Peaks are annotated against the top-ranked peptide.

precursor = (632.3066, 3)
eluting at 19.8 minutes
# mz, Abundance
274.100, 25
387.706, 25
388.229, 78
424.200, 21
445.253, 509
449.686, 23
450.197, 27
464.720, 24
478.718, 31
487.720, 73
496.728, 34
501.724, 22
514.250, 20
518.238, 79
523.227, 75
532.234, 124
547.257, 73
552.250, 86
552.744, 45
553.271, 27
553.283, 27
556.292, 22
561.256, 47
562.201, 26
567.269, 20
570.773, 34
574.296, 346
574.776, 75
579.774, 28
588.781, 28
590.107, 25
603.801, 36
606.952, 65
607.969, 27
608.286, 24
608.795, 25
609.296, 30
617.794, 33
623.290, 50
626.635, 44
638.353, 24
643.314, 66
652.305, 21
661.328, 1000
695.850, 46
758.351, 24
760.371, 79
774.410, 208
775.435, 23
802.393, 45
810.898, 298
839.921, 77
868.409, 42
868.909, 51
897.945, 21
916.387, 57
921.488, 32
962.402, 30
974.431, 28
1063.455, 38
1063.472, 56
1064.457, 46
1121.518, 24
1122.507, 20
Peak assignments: [(1121.518, "y9"), (561.256, "y9^2+"), (839.921, "y15^2+"), (661.328, "b7"), (774.410, "b8 +L"), (387.706, "b8^2+"), (553.283, "b11^2+ +MTV"), (617.794, "b12^2+ +E"), (552.250, "y9-H2O^2+"), (552.744, "y9-NH3^2+"), (643.314, "b7-H2O"), (608.795, "b12-H2O^2+"), (609.296, "b12-NH3^2+"), (626.635, "precursor-NH3^3+"), (445.253, "int(LMTV)")]
Rank 1: SEKGTSALMTVELDEER (moderate, 70%)

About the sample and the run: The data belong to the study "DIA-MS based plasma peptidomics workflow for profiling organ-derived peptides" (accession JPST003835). The sample derives from Mus musculus. Sample details: material: plasma; extract: endogenous peptide extract. These peptides were analyzed without prior protease digestion. Source instrument: timsTOF HT.